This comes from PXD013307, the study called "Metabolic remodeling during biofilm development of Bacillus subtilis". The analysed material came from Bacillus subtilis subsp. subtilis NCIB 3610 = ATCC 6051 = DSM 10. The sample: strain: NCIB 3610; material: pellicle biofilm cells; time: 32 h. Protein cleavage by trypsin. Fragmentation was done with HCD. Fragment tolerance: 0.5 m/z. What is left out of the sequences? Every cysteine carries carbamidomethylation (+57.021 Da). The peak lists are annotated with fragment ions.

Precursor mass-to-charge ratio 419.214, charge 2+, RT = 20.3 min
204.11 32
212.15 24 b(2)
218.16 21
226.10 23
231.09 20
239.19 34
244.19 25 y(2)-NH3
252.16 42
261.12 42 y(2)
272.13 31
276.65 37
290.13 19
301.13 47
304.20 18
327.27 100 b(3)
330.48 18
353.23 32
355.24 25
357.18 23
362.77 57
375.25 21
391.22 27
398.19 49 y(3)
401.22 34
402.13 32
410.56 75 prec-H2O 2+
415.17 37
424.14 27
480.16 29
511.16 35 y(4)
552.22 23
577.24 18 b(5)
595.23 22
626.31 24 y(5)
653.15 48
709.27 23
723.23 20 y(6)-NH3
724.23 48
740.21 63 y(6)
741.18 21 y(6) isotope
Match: PNDIHNK (high)
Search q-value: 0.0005
Protein match: Septum site-determining protein DivIVA (divIVA, P71021)
Organism: Bacillus subtilis
Order not shown by the fragments: N6-K7